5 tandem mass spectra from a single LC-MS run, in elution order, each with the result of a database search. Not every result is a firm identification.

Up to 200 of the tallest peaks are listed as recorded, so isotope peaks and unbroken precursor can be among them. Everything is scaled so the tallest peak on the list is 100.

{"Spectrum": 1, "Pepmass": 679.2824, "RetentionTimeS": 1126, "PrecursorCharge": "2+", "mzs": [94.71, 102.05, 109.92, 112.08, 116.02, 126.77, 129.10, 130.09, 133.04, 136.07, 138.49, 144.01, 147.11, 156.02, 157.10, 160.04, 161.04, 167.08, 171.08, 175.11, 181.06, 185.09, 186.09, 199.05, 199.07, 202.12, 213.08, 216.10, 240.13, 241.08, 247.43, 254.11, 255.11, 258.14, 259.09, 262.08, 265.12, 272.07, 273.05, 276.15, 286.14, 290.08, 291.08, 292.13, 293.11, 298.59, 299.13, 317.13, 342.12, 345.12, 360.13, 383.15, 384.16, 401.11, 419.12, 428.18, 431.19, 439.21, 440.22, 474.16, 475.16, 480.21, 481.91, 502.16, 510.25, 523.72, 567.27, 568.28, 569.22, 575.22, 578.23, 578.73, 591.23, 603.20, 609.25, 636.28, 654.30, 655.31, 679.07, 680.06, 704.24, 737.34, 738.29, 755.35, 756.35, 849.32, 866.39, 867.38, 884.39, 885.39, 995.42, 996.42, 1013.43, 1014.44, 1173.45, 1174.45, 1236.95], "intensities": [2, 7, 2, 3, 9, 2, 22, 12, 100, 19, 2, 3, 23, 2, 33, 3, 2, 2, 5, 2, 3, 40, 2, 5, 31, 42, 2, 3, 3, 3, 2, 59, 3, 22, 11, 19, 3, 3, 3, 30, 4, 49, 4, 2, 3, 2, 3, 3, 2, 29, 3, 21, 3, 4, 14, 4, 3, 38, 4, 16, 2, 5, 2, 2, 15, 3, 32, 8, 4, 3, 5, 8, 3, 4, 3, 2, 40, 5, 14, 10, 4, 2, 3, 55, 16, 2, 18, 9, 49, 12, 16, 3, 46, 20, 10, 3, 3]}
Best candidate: [+27.9949]-GVC[+57.0215]EETSGAYEK
Certainty: highly likely
Calculated monoisotopic mass: 1356.5504 Da
Precursor error: -0.1 ppm
Explained intensity: 73%
Bond coverage: 10 of 11
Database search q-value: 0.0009
Stretches of unproven order: G1-V2
Labelled peaks: 147.11: y1 | 276.15: y2 | 439.21: y3 | 510.25: y4 | 567.27: y5 | 654.30: y6 | 755.35: y7 | 884.39: y8 | 1013.43: y9 | 1173.45: y10 | 185.09: b2 | 345.12: b3 | 474.16: b4 | 603.20: b5 | 704.24: b6 | 129.10: y1-H2O | 130.09: y1-NH3 | 258.14: y2-H2O | 737.34: y7-H2O | 866.39: y8-H2O | 995.42: y9-H2O | 578.23: y10-H2O²⁺ | 167.08: b2-H2O | 157.10: a2 | 317.13: a3 | 216.10: SGA internal | 241.08: EE-H2O internal | 259.09: EE internal | 262.08: C[+57.0215]E-CO internal | 265.12: YE-CO internal | 272.07: C[+57.0215]E-H2O internal | 290.08: C[+57.0215]E internal | 292.13: GAY internal | 293.11: YE internal | 342.12: EET-H2O internal | 360.13: EET internal | 401.11: C[+57.0215]EE-H2O internal | 419.12: C[+57.0215]EE internal | 102.05: immonium E | 133.04: immonium C(cam) | 136.07: immonium Y | 186.09: b2+i | 291.08: C[+57.0215]E internal+i | 440.22: y3+i | 568.28: y5+i | 655.31: y6+i | 756.35: y7+i | 996.42: y9-H2O+i | 1014.44: y9+i | 1174.45: y10+i

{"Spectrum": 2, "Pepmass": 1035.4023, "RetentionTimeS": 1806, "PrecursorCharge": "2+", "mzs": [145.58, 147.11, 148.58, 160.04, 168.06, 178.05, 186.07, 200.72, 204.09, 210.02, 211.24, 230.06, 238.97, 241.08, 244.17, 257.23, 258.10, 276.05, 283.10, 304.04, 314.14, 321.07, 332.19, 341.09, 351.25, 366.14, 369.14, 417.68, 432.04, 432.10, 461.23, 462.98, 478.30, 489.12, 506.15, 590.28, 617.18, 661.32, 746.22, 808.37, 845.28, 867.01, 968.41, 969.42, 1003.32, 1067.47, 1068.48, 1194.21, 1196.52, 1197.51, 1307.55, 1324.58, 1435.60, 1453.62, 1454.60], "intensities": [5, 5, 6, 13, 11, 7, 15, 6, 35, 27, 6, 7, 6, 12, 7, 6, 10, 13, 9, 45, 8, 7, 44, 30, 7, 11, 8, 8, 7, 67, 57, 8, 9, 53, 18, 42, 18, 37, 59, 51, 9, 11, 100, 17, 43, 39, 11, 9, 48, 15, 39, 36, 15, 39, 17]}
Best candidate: C[+39.9949]C[+57.0215]QGQEQEVC[+57.0215]FAEEGQK
Certainty: highly likely
Calculated monoisotopic mass: 2068.7925 Da
Precursor error: -1.2 ppm
Explained intensity: 72%
Bond coverage: 14 of 16
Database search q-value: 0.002
Stretches of unproven order: C1-C2, G15-Q16
Labelled peaks: 147.11: y1 | 332.19: y3 | 461.23: y4 | 590.28: y5 | 661.32: y6 | 808.37: y7 | 968.41: y8 | 1067.47: y9 | 1196.52: y10 | 1324.58: y11 | 1453.62: y12 | 304.04: b2 | 432.10: b3 | 489.12: b4 | 617.18: b5 | 746.22: b6 | 1003.32: b8 | 1307.55: y11-NH3 | 1435.60: y12-H2O | 276.05: a2 | 258.10: QE internal | 314.14: QGQ internal | 969.42: y8+i | 1068.48: y9+i

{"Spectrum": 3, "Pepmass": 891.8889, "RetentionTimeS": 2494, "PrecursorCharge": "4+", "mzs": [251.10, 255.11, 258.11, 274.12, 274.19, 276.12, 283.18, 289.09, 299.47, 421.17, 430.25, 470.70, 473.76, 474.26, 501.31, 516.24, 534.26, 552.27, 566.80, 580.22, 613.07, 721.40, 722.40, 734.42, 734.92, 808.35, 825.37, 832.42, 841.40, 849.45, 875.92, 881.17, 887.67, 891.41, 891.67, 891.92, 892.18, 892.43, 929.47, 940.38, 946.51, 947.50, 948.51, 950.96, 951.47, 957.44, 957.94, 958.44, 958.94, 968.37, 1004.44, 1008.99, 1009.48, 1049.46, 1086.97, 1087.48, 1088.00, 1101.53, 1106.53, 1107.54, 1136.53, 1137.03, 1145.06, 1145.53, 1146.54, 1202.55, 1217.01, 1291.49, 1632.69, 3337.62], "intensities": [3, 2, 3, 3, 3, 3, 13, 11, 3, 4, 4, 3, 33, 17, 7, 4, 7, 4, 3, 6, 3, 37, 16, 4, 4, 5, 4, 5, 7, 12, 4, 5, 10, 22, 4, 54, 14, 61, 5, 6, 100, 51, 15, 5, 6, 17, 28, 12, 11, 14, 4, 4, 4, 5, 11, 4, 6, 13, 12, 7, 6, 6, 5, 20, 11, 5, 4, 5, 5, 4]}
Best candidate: TSSYLC[+57.0215]QYQC[+57.0215]VNEP[+15.9949]GKFSC[+57.0215]MC[+57.0215]PQGYQVVR via the M+2 peak
Certainty: more likely than not
Other contenders: TSSYLC[+57.0215]QYQC[+57.0215]VNEPGKFSC[+57.0215]M[+15.9949]C[+57.0215]PQGYQVVR via the M+2 peak - less likely
Labelled peaks, taking the likeliest candidate: 274.19: y2 | 501.31: y4 | 721.40: y6 | 849.45: y7 | 946.51: y8 | 473.76: y8²⁺ | 1106.53: y9 | 1086.97: y18²⁺ | 1136.53: y19²⁺ | 1004.44: y24³⁺ | 276.12: b3 | 552.27: b5 | 1291.49: b10 | 832.42: y7-NH3 | 929.47: y8-NH3 | 258.11: b3-H2O | 421.17: b4-H2O | 534.26: b5-H2O | 251.10: SY internal | 274.12: LC[+57.0215] internal | 289.09: C[+57.0215]Q internal | 580.22: C[+57.0215]QYQ internal | 474.26: y8²⁺+i | 722.40: y6+i | 947.50: y8+i | 948.51: y8+2i | 1087.48: y18²⁺+i | 1137.03: y19²⁺+i

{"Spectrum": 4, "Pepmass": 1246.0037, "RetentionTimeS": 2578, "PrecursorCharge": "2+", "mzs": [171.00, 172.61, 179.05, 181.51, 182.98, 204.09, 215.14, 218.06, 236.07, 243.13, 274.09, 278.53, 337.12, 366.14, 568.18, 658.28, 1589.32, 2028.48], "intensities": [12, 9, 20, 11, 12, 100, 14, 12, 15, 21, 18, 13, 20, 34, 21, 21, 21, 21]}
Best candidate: LEEIAEDPGTC[+57.0215]EIC[+57.0215]AYAAC[+57.0215]TGC[+57.0215] via the M+1 peak
Certainty: about even
Labelled peaks: 179.05: y1 | 236.07: y2 | 337.12: y3 | 568.18: y5 | 243.13: b2 | 218.06: y2-H2O | 215.14: a2 | 658.28: PGTC[+57.0215]EI internal

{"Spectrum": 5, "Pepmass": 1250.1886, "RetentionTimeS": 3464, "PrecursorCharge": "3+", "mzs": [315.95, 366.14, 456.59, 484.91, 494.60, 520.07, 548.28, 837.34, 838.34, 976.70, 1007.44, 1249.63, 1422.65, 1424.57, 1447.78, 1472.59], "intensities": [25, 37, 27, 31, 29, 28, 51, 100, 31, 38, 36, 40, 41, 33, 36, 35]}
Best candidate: VC[+57.0215]ELEEGFNC[+57.0215]VGEPSLC[+57.0215]YMYEGDGIC[+57.0215]EPFER via the M+3 peak
Certainty: less likely
Labelled peaks: 548.28: y4 | 837.34: y6 | 1007.44: y8 | 838.34: y6+i

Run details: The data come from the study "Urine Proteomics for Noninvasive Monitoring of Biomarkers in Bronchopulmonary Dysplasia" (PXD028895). In terms of species, the sample is from Homo sapiens. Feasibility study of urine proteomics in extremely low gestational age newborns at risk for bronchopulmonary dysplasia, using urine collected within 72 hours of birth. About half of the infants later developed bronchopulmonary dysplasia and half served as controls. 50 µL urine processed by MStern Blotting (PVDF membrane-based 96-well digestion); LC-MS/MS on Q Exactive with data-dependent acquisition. Recorded for this sample: material: urine; time: within 72 hours of birth; extract: MStern Blotting tryptic digest. The protease here was trypsin. The measurements used Q Exactive as the mass spectrometer and HCD for fragmentation.